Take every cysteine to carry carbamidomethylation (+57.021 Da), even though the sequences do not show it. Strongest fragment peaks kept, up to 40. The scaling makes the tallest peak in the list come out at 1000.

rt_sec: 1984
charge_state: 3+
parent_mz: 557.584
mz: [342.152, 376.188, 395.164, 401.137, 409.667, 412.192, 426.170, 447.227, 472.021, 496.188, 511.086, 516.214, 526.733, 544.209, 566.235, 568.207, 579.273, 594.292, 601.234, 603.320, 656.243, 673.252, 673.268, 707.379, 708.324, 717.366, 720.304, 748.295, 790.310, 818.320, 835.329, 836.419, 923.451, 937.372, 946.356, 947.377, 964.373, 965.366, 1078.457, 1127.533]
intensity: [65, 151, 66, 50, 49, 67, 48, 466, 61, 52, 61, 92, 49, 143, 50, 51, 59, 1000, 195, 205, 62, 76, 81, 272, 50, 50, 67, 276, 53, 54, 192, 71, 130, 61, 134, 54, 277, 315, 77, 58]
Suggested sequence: YQDHGFSEIFANSR
Confidence: 0.99
Modifications: none
Molecular formula: C74H103N21O24
Calculated mass: 1669.7485 Da
Intensity explained: 67%
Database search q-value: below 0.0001
Precursor neutral mass: 1669.730 Da
Residues the ladder does not order: Y1-H4, N12-R14
Peak identities: 594.292 = y5; 447.227 = y4; 964.373 = b8; 748.295 = b6; 707.379 = y6; 601.234 = b5; 835.329 = b7; 376.188 = y3; 544.209 = b4; 946.356 = b8-H2O; 923.451 = y8; 516.214 = a4; 836.419 = y7; 720.304 = a6; 342.152 = int. HGF; 1127.533 = y10

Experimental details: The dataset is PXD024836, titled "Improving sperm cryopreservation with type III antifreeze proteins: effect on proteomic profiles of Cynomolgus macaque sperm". Sample conditions: organism: Macaca fascicularis; material: sperm. Proteolysis: trypsin. The spectra were recorded on timsTOF Pro.